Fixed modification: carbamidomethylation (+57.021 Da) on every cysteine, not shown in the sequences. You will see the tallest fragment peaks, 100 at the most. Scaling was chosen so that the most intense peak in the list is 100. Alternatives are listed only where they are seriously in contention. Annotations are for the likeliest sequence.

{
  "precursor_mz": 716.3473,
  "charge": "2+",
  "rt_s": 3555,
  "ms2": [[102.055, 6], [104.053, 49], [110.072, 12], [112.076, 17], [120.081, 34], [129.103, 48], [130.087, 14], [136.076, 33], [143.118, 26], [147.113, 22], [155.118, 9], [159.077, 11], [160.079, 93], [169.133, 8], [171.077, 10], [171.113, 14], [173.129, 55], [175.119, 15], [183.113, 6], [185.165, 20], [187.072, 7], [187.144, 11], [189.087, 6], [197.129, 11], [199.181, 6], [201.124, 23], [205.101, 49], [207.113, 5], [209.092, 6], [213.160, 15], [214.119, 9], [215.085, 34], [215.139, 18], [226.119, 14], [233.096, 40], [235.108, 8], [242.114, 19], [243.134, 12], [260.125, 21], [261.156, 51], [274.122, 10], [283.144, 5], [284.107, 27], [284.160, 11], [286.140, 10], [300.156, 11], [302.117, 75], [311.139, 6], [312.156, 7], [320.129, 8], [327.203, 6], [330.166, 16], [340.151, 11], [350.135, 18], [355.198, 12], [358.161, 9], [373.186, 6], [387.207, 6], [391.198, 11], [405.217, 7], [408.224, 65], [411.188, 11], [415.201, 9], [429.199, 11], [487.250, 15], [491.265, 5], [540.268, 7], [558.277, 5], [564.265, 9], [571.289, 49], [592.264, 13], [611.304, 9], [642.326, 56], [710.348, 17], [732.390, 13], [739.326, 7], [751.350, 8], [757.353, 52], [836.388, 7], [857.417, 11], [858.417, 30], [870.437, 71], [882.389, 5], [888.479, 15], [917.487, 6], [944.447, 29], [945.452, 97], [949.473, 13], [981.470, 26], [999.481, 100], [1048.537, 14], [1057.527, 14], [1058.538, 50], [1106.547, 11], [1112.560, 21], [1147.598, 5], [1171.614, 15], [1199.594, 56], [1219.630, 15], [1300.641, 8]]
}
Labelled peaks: 147.113 y1 +K, 261.156 y2 +N, 408.224 y3 +F, 571.289 y4 +Y, 642.326 y5 +A, 757.353 y6 +D, 870.437 y7 +L, 999.481 y8 +E, 1112.560 y9 +I, 1199.594 y10 +S, 1300.641 y11 +T, 233.096 b2 +MT, 320.129 b3 +S, 129.103 y1-H2O, 130.087 y1-NH3, 391.198 y3-NH3, 981.470 y8-H2O, 215.085 b2-H2O, 302.117 b3-H2O, 415.201 b4-H2O, 205.101 a2, 171.077 TS-H2O internal, 173.129 SI-CO internal, 183.113 SI-H2O internal, 187.072 DA internal, 189.087 TS internal, 201.124 SI internal, 207.113 AY-CO internal, 215.139 IE-CO internal, 235.108 AY internal, 243.134 IE internal, 283.144 YF-CO internal, 300.156 LDA internal, 311.139 YF internal, 312.156 SIE-H2O internal, 330.166 SIE internal, 340.151 ELD-H2O internal, 350.135 DAY internal, 358.161 ELD internal, 429.199 ELDA internal, 102.055 Imm-E, 104.053 Imm-M, 120.081 Imm-F, 136.076 Imm-Y
Shortlist:
1. MTSIELDAYFNK - 0.99
Modified residues: none
Molecular formula: C64H98N14O21S
Mass error: +3.4 ppm
Matched intensity: 58%
Source protein: GTP cyclohydrolase 1 type 2 homolog (FUT82_16400, A0A0B7GUD7)
Residues: 1-12
Measured neutral mass: 1430.680 Da
Order taken from the database: none
Further peaks fit a co-eluting peptide: TGTLLSFTAEYAR [z=2] - 159.077 b2, 175.119 y1, 260.125 b3, 710.348 y6, 857.417 y7, 944.447 y8, 1057.527 y9

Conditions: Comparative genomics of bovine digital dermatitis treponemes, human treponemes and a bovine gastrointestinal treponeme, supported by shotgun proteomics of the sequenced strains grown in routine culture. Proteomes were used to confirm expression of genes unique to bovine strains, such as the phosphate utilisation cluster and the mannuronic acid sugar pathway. The sample: organism: Treponema phagedenis; material: cell pellet. The digesting enzyme was trypsin. Instrument = Q Exactive.